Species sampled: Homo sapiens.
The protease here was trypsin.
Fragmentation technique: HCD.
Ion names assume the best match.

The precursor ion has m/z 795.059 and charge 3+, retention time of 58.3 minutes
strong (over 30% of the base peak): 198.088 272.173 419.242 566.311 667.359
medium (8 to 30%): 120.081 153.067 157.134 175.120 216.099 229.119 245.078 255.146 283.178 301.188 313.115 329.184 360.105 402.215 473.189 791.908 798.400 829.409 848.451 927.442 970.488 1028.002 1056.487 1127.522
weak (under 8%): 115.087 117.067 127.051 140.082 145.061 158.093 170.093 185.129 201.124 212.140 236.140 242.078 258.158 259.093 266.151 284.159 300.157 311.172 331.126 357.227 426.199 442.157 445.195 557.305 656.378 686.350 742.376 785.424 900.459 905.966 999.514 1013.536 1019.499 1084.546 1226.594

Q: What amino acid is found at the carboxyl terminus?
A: R, that is, arginine.

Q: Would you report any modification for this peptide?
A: No, nothing to report.

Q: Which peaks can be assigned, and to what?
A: [(175.120, "y1 +R"), (272.173, "y2 +P"), (419.242, "y3 +F"), (566.311, "y4 +F"), (667.359, "y5 +T"), (798.400, "y6 +M"), (927.442, "y7 +E"), (1056.487, "y8 +E"), (1127.522, "y9 +A"), (1226.594, "y10 +V"), (742.376, "y12^2 +TR"), (791.908, "y13^2 +V"), (848.451, "y14^2 +I"), (905.966, "y15^2 +D"), (970.488, "y16^2 +E"), (1028.002, "y17^2 +D"), (1084.546, "y18^2 +I"), (145.061, "b2 +GS"), (216.099, "b3 +A"), (329.184, "b4 +I"), (158.093, "y1-NH3"), (255.146, "y2-NH3"), (402.215, "y3-NH3"), (127.051, "b2-H2O"), (198.088, "b3-H2O"), (311.172, "b4-H2O"), (426.199, "b5-H2O"), (117.067, "a2"), (301.188, "a4"), (157.134, "int AI-CO"), (185.129, "int AI"), (201.124, "int VT"), (229.119, "int ID"), (245.078, "int DE"), (258.158, "int TR"), (259.093, "int EE"), (300.157, "int AID"), (357.227, "int VTR"), (360.105, "int DED"), (473.189, "int IDED"), (120.081, "Imm-F")]

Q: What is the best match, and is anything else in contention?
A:
* GSAIDEDIVTRVAEEMTFFPR (confident)

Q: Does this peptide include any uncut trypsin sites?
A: The peptide has 1, after R11.

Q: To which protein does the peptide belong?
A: Torsin-1B (TOR1B, O14657), residues 296 to 316.

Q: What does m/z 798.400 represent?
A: What appears at m/z 798.400 is y6, namely the last 6 residues (MTFFPR), charge 1+.

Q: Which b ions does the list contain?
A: b2, b3 and b4.